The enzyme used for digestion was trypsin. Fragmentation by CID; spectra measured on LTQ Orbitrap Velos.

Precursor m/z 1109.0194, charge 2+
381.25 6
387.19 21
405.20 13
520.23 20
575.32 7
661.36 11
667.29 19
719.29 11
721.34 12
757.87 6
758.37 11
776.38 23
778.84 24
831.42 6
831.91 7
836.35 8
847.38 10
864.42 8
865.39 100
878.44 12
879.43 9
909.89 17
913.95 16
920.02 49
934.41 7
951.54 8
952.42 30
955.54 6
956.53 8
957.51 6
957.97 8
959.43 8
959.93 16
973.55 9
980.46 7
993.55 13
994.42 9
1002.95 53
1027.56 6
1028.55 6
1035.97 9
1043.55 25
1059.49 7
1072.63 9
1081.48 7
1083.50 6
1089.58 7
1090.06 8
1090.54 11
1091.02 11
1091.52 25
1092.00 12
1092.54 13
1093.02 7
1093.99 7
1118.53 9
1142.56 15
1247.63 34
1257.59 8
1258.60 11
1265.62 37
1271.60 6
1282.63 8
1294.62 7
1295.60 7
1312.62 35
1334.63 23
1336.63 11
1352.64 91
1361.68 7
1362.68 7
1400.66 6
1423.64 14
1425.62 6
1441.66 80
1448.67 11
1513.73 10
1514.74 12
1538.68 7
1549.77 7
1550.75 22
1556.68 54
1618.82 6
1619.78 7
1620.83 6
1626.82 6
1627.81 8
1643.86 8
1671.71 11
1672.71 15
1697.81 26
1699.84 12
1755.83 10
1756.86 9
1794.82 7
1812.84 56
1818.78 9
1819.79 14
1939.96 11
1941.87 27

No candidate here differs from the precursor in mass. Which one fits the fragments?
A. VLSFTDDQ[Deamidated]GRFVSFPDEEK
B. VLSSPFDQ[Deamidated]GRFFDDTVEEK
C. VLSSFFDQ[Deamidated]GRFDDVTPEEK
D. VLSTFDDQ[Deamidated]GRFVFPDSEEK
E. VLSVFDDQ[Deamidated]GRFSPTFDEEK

VLSVFDDQ[Deamidated]GRFSPTFDEEK, candidate E.

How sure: 99%
Peak assignments:
y3+ +EEK	405.20
y4+ +D	520.23
y5+ +F	667.29
y7+ +PT	865.39
y8+ +S	952.42
y11+ +GRF	1312.62
y12+ +Q[Deamidated]	1441.66
y12++	721.34
y13+ +D	1556.68
y13++	778.84
y14+ +D	1671.71
y14++	836.35
y15+ +F	1818.78
y15++	909.89
y16++ +V	959.43
y17++ +S	1002.95
y18++ +L	1059.49
b6+	661.36
b7+ +D	776.38
b10+ +Q[Deamidated]GR	1118.53
b11+ +F	1265.62
b12+ +S	1352.64
b14+ +PT	1550.75
b15+ +F	1697.81
b16+ +D	1812.84
b17+ +E	1941.87
b18++ +E	1035.97
y3-H2O+	387.19
y7-H2O+	847.38
y8-H2O+	934.41
y9-H2O+	1081.48
y11-H2O+	1294.62
y11-NH3+	1295.60
y12-H2O+	1423.64
y13-H2O+	1538.68
y17-NH3++	994.42
b4-H2O+	381.25
b7-H2O+	758.37
b11-H2O+	1247.63
b12-H2O+	1334.63
b16-H2O+	1794.82
a10+	1090.54
int PTFDEE	719.29
y14+ M+1	1672.71
y15+ M+1	1819.79